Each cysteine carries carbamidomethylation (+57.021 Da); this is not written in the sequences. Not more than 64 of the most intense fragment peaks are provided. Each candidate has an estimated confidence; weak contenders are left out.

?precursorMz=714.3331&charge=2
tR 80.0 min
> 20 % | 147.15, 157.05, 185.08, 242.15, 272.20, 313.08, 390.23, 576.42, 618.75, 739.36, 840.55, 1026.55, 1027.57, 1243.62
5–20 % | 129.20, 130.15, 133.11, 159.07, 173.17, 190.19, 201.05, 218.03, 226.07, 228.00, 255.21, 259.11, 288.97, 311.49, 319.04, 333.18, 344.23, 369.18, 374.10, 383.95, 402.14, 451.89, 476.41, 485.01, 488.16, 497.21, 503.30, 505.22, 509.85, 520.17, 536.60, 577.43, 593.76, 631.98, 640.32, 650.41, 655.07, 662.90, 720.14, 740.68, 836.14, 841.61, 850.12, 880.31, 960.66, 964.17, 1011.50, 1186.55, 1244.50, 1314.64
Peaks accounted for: 147.15 y1 | 333.18 y2 | 390.23 y3 | 576.42 y4 | 739.36 y5 | 840.55 y6 | 1026.55 y7 | 1186.55 y8 | 593.76 y8++ | 1243.62 y9 | 1314.64 y10 | 185.08 b2 | 242.15 b3 | 402.14 b4 | 129.20 y1-H2O | 130.15 y1-NH3 | 157.05 a2 | 159.07 imm W | 577.43 y4 iso1 | 841.61 y6 iso1 | 1027.57 y7 iso1 | 1244.50 y9 iso1
Best hit: LAGCWTYWGWK, 99%
Elemental formula: C70H90N16O15S
Calculated mass: 1426.6492 Da
Precursor mass error: +1.7 ppm
Bond coverage: 10 of 10
Measured neutral mass: 1426.652 Da
Stretches of unproven order: none

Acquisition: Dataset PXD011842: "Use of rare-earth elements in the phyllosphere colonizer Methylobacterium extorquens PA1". The sample material stems from Methylorubrum extorquens PA1. The sample: strain: PA1; material: bacterial cells. The protease used was trypsin. Acquisition details: instrument Orbitrap Fusion, fragmentation HCD. Low-resolution MS/MS; allow 0.5 m/z on fragment masses.